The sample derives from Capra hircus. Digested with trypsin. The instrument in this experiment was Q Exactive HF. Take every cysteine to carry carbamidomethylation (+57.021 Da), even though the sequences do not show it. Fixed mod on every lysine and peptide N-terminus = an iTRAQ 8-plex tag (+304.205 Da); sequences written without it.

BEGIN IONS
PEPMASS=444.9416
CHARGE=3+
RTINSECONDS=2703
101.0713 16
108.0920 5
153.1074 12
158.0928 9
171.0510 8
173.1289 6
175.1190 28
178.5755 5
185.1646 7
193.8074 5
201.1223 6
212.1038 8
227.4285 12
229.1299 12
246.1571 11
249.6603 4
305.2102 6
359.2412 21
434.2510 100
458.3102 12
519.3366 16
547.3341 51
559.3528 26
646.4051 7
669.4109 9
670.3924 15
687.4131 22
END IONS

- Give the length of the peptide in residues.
  9 residues long.

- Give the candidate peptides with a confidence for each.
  {"ELVQTVLAR": "secure"}

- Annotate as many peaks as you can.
  b1 (434.25), b2 (547.33), y1 (175.12), y5 (559.35), y6 (687.41), y3 (359.24), imm(Q) (101.07), a2 (519.34), y6-NH3 (670.39), y2-NH3 (229.13), y4 (458.31), y2 (246.16), y1-NH3 (158.09), y6-H2O (669.41), b3 (646.41), internal TV-CO (173.13), intact tag (305.21), internal TV (201.12)

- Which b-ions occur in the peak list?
  b1, b2 and b3.

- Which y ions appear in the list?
  y1, y2, y3, y4, y5 and y6.